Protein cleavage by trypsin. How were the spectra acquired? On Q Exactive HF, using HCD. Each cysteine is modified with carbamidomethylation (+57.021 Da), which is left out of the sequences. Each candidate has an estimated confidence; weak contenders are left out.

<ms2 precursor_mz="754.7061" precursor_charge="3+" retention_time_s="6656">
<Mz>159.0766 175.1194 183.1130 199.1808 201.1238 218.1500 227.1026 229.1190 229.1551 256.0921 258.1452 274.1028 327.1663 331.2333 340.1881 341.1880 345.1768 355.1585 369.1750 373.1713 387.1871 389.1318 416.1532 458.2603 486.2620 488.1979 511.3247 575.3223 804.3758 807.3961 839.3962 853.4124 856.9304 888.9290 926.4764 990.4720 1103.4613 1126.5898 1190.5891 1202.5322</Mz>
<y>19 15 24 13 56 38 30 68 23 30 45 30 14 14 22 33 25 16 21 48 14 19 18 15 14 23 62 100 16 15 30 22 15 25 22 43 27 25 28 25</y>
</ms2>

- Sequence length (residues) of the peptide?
  It contains 21 residues.

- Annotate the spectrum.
  - y2 +AK, 218.15
- y3 +I, 331.23
- y5 +PM[+15.9949], 575.32
- y7 +YD, 853.41
- y8 +H, 990.47
- y10 +SI, 1190.59
- y15(2+), 839.40
- y16(2+) +V, 888.93
- b2 +ID, 229.12
- b4 +TG, 387.19
- y5-CH4SO, 511.32
- y8-CH4SO, 926.48
- y10-CH4SO, 1126.59
- y15-CH4SO(2+), 807.40
- y16-CH4SO(2+), 856.93
- b4-H2O, 369.18
- a2, 201.12
- int(TG), 159.08
- int(DTG-H2O), 256.09
- int(TGV), 258.15
- int(DTG), 274.10
- int(DTGV), 373.17
- int(SGDE), 389.13

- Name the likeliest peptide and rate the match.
  * IDTGVVSGDEVSIHYDPM[+15.9949]IAK [99%]